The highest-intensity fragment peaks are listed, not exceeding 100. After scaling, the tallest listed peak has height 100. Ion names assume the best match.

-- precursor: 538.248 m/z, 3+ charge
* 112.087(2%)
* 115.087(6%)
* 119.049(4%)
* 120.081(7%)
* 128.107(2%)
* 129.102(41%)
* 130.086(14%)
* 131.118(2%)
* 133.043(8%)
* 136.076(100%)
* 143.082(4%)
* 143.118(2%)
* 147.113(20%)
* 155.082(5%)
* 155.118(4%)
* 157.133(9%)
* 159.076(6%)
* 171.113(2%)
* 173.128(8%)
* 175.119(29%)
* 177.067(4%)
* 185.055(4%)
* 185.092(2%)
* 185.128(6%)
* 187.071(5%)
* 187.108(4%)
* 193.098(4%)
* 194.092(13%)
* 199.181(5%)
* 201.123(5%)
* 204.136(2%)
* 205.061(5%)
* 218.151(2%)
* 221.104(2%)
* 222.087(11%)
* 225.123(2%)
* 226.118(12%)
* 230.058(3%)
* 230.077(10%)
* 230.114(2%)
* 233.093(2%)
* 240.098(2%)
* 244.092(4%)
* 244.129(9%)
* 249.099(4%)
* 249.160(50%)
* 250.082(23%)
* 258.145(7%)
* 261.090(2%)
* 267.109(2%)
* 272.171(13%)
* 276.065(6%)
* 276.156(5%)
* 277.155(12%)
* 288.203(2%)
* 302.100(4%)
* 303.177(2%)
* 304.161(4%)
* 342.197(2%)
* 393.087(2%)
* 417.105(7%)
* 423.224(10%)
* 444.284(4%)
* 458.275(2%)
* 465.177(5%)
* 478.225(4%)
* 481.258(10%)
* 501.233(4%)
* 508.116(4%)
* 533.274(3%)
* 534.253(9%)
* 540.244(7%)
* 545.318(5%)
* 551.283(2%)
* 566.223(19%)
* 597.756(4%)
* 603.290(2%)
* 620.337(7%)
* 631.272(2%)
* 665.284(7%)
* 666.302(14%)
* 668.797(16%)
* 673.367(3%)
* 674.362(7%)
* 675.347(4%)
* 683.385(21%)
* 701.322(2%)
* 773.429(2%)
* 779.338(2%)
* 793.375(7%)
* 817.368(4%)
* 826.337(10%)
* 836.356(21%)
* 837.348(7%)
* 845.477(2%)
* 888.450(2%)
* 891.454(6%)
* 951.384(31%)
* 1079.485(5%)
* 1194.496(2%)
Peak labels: Imm-R-NH3 = 112.087, Imm-C(cam) = 133.043, Imm-Y = 136.076, y1 = 175.119, a2 = 249.160, b2 = 277.155, y2 = 304.161, b5 = 534.253, y9++ = 540.244, y10++ = 597.756, y12++ = 668.797, y6 = 779.338, b8-NH3 = 817.368, y7 = 836.356, y8 = 951.384, y9 = 1079.485, y10 = 1194.496
Shortlist:
1) YLAADKDGN[Deamidated]VTC[Carbamidomethyl]ER [0.55]
2) other [0.45]

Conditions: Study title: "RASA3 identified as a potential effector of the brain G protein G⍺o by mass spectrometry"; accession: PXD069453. Species sampled: Mus musculus. Sample conditions: material: whole brain lysate immunoprecipitate; treatment: anti-Gαo IP, GTPγS; dose: 100 µM nucleotide; extract: gel plug in-gel tryptic digest. The protease used was trypsin. Instrument used: Q Exactive Plus.